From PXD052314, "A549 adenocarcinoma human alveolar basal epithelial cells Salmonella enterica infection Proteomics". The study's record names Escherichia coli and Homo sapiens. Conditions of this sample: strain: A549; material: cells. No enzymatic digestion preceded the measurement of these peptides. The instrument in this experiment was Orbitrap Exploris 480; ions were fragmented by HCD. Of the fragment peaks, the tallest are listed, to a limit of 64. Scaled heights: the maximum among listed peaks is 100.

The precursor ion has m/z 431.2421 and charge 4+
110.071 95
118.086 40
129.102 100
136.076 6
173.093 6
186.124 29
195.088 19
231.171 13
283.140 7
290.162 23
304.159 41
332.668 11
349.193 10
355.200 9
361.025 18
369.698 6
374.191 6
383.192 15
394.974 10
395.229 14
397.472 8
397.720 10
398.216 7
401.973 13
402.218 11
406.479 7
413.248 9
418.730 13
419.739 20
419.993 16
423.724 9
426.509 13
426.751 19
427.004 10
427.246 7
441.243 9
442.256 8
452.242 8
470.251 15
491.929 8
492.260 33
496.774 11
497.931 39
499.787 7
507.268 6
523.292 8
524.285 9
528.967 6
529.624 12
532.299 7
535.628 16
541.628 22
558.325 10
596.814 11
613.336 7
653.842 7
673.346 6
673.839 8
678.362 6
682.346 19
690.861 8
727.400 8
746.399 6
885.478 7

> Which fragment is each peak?
118.086 -> y1, 231.171 -> y2, 558.325 -> y11²⁺, 528.967 -> y15³⁺, 195.088 -> b2, 470.251 -> b4, 304.159 -> b5²⁺, 332.668 -> b6²⁺, 383.192 -> b7²⁺, 496.774 -> b9²⁺, 532.299 -> b10²⁺, 355.200 -> b10³⁺, 596.814 -> b11²⁺, 398.216 -> b11³⁺, 653.842 -> b12²⁺, 682.346 -> b13²⁺, 746.399 -> b14²⁺, 497.931 -> b14³⁺, 535.628 -> b15³⁺, 452.242 -> b4-H2O, 374.191 -> b7-H2O²⁺, 423.724 -> b8-H2O²⁺, 523.292 -> b10-H2O²⁺, 673.346 -> b13-H2O²⁺, 673.839 -> b13-NH3²⁺, 442.256 -> a4, 186.124 -> int(GK), 413.248 -> int(NGKL), 110.071 -> imm H

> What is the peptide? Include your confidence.
HGKFHGTVKAENGKLV
ID confidence: very strong, 99%
Next best: -

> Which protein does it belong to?
Glyceraldehyde-3-phosphate dehydrogenase (GAPDH, P04406, Homo sapiens), residues 53 to 68.

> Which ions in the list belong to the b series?
b2, b4, b5, b6, b7, b9, b10, b11, b12, b13, b14 and b15.

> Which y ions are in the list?
y1, y2, y11 and y15.